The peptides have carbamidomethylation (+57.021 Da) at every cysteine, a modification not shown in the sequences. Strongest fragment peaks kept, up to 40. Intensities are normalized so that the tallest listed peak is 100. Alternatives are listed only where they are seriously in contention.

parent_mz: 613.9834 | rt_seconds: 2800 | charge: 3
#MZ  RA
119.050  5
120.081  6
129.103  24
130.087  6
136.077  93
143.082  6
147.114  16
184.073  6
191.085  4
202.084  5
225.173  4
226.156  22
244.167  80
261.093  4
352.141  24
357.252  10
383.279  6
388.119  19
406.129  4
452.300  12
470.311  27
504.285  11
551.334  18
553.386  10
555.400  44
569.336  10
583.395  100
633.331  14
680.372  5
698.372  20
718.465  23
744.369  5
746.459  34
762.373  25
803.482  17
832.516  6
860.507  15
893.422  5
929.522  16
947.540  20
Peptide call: RLISLYGGSMEEM[+15.9949]IPK, probability 99%
PTMs: oxidation on M13
Monoisotopic mass: 1838.9270 Da
Error: +0.7 ppm
Intensity explained: 89%
Residues whose order the peaks leave open: R1-I3
Annotation:
129.10 y1-H2O
130.09 y1-NH3
136.08 imm. Y
147.11 y1
184.07 GGS-H2O internal
202.08 GGS internal
226.16 y2-H2O
244.17 y2
261.09 ME internal
357.25 y3
383.28 b3
388.12 EEM[+15.9949]-H2O internal
406.13 EEM[+15.9949] internal
452.30 b4-H2O
470.31 b4
504.29 y4
555.40 a5
569.34 y5-CH4SO
583.40 b5
633.33 y5
698.37 y6-CH4SO
718.47 a6
744.37 y6-H2O
746.46 b6
762.37 y6
803.48 b7
860.51 b8
893.42 y7
929.52 b9-H2O
947.54 b9

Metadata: Species of origin: Homo sapiens. Fragmentation method: HCD.